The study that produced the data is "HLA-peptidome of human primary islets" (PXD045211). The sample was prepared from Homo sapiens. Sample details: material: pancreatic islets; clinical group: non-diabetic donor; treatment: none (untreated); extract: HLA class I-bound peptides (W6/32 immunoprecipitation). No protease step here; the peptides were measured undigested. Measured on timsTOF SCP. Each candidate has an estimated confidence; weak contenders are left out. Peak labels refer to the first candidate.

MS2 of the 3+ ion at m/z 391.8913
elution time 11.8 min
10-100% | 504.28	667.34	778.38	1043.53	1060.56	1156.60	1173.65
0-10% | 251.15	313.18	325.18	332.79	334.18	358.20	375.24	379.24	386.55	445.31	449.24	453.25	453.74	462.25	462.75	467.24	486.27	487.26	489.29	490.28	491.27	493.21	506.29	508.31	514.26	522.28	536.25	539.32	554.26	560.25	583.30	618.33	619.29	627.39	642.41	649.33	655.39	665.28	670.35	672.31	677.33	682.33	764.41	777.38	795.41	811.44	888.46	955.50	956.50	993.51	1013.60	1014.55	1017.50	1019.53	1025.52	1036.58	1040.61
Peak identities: 375.24: y(3); 504.28: y(4); 667.34: y(5); 334.18: y(5)^2; 795.41: y(6); 462.25: y(7)^2; 1036.58: y(8); 251.15: b(2); 379.24: b(3); 670.35: b(5); 955.50: b(7); 358.20: y(3)-NH3; 486.27: y(4)-H2O; 487.26: y(4)-NH3; 649.33: y(5)-H2O; 777.38: y(6)-H2O; 778.38: y(6)-NH3; 453.25: y(7)-H2O^2; 453.74: y(7)-NH3^2; 1019.53: y(8)-NH3; 489.29: b(4)-H2O; 490.28: b(4)-NH3; 1025.52: b(8)-NH3; 1173.65: precursor; 536.25: internal-YERS
First choice: HLKQYERSI (confidence 0.99)
PTMs: none
Chemical formula: C52H84N16O15
Precursor error: +18.6 ppm
Explained intensity: 59%
Bonds covered: 7 of 8
Source protein: Alpha-actinin-4 (ACTN4, O43707)
Position in protein: 689-697
Taxon: Homo sapiens